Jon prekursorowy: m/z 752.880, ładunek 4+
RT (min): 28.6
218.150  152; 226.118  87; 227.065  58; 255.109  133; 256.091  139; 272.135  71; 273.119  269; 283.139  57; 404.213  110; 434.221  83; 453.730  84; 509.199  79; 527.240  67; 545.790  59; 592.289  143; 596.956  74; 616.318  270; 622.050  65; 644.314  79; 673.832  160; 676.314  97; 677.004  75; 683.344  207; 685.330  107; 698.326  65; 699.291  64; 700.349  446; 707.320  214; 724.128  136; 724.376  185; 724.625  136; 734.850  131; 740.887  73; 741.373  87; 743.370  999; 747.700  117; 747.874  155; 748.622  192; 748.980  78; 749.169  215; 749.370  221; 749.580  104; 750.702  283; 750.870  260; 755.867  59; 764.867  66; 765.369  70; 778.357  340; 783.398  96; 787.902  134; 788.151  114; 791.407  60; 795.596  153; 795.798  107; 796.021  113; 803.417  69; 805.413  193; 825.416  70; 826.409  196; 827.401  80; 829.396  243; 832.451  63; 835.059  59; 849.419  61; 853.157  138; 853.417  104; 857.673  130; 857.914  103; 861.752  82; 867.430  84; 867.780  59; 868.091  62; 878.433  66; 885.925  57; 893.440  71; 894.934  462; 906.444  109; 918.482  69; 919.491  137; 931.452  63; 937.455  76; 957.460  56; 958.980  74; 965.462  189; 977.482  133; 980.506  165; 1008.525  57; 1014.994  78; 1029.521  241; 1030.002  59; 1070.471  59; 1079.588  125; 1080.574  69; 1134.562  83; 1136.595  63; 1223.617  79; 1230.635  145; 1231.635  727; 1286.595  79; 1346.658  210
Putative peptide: DRPVSQPSLVGSKEEPPPSRSGSGSGGASAK
Est. probability: 90%
Mods: none
Molecular formula: C124H206N40O47
Backbone bonds with an ion: 14 of 30
Protein: Serine/threonine-protein kinase WNK1 (Wnk1, P83741)
Position in protein: 161-191
Organism: Mus musculus
Neutral mass: 3007.491 Da
Stretches of unproven order: P3-Q6, P7-S8, P16-S21, G22-G27, A28-S29, A30-K31
Assigned peaks: 700.349 -> y16^2; 778.357 -> y10; 273.119 -> int. SGGA; 829.396 -> y18^2; 683.344 -> b6; 805.413 -> b15^2; 748.622 -> precursor-NH3^4; 965.462 -> y21^2; 724.376 -> y30^4+i; 980.506 -> b9; 218.150 -> y2; 724.625 -> y30^4+2i; 724.128 -> y30^4; 255.109 -> b2-NH3; 1079.588 -> b10; 226.118 -> b4-NH3^2; 867.430 -> b8; 434.221 -> b8^2; 1223.617 -> b12; 1014.994 -> y22^2; 677.004 -> y22^3; 740.887 -> b14^2; 272.135 -> b2; 893.440 -> y19^2; 765.369 -> y17^2+i; 764.867 -> y17^2; 878.433 -> b27^3; 1136.595 -> b11; 849.419 -> b8-H2O; 755.867 -> y17-H2O^2

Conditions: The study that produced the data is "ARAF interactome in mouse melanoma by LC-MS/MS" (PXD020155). The material is from Mus musculus. Digest: trypsin. Fragmentation by HCD; spectra measured on Q Exactive HF-X.